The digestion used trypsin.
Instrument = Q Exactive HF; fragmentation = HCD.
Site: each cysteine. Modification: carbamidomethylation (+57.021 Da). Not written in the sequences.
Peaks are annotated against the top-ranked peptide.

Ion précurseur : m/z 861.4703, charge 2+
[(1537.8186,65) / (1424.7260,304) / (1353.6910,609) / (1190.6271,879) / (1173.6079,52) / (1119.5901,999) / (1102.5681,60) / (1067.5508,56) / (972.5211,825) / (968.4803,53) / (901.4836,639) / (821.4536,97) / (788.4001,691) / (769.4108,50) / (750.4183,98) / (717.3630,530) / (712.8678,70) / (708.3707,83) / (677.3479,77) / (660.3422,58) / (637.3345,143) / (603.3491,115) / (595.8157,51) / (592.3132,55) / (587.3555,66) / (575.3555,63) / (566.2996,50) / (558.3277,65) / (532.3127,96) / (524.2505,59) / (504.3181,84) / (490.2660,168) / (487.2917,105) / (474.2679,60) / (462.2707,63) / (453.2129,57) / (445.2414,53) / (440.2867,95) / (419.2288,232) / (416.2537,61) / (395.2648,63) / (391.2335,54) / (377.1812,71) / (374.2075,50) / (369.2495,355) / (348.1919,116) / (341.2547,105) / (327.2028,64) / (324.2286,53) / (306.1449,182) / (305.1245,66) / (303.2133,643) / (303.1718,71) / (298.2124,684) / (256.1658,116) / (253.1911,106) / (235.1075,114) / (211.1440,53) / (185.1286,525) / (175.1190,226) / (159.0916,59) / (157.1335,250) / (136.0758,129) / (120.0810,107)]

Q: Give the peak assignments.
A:
mz,ion
175.1190,y1+ +R
303.2133,y2+ +K
660.3422,y5+ +NQD
717.3630,y6+ +G
788.4001,y7+ +A
901.4836,y8+ +L
972.5211,y9+ +A
1119.5901,y10+ +F
1190.6271,y11+ +A
595.8157,y11++
1353.6910,y12+ +Y
677.3479,y12++
1424.7260,y13+ +A
712.8678,y13++
1537.8186,y14+ +L
769.4108,y14++
185.1286,b2+ +AL
298.2124,b3+ +L
369.2495,b4+ +A
532.3127,b5+ +Y
603.3491,b6+ +A
750.4183,b7+ +F
821.4536,b8+ +A
1102.5681,y10-NH3+
1173.6079,y11-NH3+
157.1335,a2+
341.2547,a4+
504.3181,a5+
575.3555,a6+
235.1075,int AY
256.1658,int ALA
306.1449,int AYA
348.1919,int LAY
419.2288,int LAYA
453.2129,int AYAF
120.0810,imm F
136.0758,imm Y

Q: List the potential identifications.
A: ALLAYAFALAGNQDKR [99%]

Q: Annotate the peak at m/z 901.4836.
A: What appears at m/z 901.4836 is y8+, namely the last 8 residues (LAGNQDKR), charge 1+.

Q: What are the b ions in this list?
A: b2, b3, b4, b5, b6, b7 and b8.

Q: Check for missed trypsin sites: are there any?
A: Missed cleavages: 1; C-terminal to K15.